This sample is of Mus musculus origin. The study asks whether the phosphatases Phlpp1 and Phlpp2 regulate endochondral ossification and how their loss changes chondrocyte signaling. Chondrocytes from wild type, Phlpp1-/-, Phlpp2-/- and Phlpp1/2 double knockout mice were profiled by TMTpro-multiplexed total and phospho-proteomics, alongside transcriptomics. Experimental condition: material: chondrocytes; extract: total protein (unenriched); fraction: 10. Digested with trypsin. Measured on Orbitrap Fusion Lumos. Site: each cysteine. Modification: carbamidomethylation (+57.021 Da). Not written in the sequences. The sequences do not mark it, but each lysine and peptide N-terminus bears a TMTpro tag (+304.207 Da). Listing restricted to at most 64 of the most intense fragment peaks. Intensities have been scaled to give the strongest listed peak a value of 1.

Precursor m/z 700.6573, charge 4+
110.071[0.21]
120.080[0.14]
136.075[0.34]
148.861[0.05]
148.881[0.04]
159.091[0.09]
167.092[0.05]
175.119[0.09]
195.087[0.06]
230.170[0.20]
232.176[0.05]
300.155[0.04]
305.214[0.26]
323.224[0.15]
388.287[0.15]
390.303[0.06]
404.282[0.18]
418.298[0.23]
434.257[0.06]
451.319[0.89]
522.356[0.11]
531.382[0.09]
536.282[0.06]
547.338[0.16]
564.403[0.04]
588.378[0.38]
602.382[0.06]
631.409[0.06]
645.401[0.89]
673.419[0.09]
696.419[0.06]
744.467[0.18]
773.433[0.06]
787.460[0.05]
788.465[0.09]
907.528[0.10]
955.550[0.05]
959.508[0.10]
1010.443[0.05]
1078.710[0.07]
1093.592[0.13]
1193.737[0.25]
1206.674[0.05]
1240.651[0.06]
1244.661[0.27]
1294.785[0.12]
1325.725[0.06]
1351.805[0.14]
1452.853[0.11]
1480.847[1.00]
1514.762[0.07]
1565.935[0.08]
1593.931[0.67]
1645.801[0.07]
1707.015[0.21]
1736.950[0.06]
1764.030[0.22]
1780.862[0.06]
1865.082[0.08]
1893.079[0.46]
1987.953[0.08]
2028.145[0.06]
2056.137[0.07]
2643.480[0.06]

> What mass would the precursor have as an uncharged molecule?
First m/z − 1.00728, then × 4: 2798.600 Da.

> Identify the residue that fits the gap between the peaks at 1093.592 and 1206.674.
The residue mass of leucine or isoleucine (L/I) is 113.084, which matches the gap of 113.082.

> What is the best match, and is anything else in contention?
LLDKDTGELLGEYVGHK
Reliability: confident
Competing matches: nothing close

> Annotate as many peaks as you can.
110.071: H immonium | 136.075: Y immonium | 167.092: GH-CO internal | 195.087: GH internal | 300.155: GEL internal | 305.214: cleaved tag | 390.303: a1 | 418.298: b1 | 451.319: y1 | 531.382: b2 | 588.378: y2 | 645.401: y3 | 744.467: y4 | 788.465: b9-H2O^2 | 907.528: y5 | 1078.710: b4 | 1093.592: y7 | 1193.737: b5 | 1206.674: y8 | 1294.785: b6 | 1351.805: b7 | 1452.853: a8 | 1480.847: b8 | 1565.935: a9 | 1593.931: b9 | 1707.015: b10 | 1764.030: b11 | 1865.082: a12 | 1893.079: b12 | 2028.145: a13 | 2056.137: b13

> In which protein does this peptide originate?
WD repeat domain-containing protein 83 (Wdr83, Q9DAJ4), residues 217 to 233.

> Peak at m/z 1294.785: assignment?
m/z 1294.785 is assigned as b6, that is, the first 6 residues (LLDKDT), charge 1+.